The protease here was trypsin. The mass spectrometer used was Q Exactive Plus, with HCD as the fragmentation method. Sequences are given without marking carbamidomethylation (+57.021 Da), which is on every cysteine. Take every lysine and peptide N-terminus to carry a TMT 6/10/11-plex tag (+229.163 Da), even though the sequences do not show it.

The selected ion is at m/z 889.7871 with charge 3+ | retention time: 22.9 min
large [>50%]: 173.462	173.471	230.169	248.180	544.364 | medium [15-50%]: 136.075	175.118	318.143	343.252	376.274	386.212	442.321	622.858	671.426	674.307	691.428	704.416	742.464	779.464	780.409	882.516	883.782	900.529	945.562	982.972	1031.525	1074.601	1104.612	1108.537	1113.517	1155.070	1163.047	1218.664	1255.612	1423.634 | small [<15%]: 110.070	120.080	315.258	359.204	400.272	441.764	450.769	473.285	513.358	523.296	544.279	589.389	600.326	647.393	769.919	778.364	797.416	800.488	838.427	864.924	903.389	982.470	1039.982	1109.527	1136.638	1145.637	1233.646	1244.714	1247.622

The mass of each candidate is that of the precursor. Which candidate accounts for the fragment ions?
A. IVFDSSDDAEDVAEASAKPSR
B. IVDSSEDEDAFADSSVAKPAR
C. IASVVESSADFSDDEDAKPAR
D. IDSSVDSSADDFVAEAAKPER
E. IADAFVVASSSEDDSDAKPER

Best fit: A
The b and y ions that match come to 20 for A, 5 for B, 3 for C, 5 for D and 4 for E.

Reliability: 0.99
Peak assignments:
175.118: y(1)
359.204: y(3)
945.562: y(7)
473.285: y(7)(2+)
1074.601: y(8)
1145.637: y(9)
1244.714: y(10)
622.858: y(10)(2+)
780.409: y(13)(2+)
982.470: y(17)(2+)
1039.982: y(18)(2+)
1113.517: y(19)(2+)
1163.047: y(20)(2+)
343.252: b(1)
442.321: b(2)
589.389: b(3)
704.416: b(4)
1108.537: b(8)
1423.634: b(11)
1155.070: b(18)(2+)
315.258: a(1)
883.782: prec-H2O(3+)
120.080: F immonium
230.169: intact tag
982.972: y(17)(2+)+i
Probably co-isolated: VAIIYEADEPTDGR, charge 2, m/z 889.46; its peaks: b(2) 400.272, b(3) 513.358, y(6) 674.307, b(8) 1104.612, b(9) 1233.646